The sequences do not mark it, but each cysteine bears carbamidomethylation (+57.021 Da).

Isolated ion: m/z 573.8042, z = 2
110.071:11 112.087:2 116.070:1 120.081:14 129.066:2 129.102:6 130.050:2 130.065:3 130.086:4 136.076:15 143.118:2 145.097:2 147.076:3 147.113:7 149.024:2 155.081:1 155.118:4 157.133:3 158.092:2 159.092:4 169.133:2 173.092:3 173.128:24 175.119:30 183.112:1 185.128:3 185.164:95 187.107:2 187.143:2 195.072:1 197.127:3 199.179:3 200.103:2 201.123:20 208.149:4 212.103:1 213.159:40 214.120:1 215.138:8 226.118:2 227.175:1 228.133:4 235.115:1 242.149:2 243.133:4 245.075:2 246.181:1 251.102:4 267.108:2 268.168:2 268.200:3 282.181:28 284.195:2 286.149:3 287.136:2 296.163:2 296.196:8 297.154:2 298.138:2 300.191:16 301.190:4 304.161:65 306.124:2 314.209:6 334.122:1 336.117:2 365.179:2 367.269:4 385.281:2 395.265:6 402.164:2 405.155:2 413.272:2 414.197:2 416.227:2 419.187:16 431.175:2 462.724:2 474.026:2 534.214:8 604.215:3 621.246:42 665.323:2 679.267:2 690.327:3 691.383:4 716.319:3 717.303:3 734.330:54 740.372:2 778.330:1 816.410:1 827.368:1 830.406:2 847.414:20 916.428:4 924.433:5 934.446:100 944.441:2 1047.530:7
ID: VLSILSDDER
Confidence in the match: 99%
Calculated monoisotopic mass: 1145.5928 Da; Mass error: +0.9 ppm; Intensity explained: 75%; Cleavages seen: 9 of 9; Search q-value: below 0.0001; Residues whose order the peaks leave open: none
Peak identities:
* 934.45 = y8
* 185.16 = a2
* 304.16 = y2
* 734.33 = y6
* 621.25 = y5
* 213.16 = b2
* 175.12 = y1
* 282.18 = b3-H2O
* 173.13 = int(LS-CO)
* 847.41 = y7
* 201.12 = int(LS)
* 419.19 = y3
* 300.19 = b3
* 534.21 = y4
* 296.20 = int(LSI-H2O)
* 1047.53 = y9
* 314.21 = int(LSI)
* 395.27 = b4-H2O
* 916.43 = y8-H2O
* 286.15 = y2-H2O
* 604.22 = y5-NH3
* 199.18 = int(IL-CO)
* 716.32 = y6-H2O
* 717.30 = y6-NH3
* 112.09 = Imm-R-NH3
* 158.09 = y1-NH3
* 385.28 = a4
* 245.08 = int(DE)
* 413.27 = b4
* 431.18 = int(LSDD)
* 402.16 = y3-NH3
* 287.14 = y2-NH3
* 227.18 = int(IL)
* 183.11 = int(LS-H2O)

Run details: Enzyme: trypsin. The peptide ions were fragmented by HCD; the mass spectrometer was Q Exactive.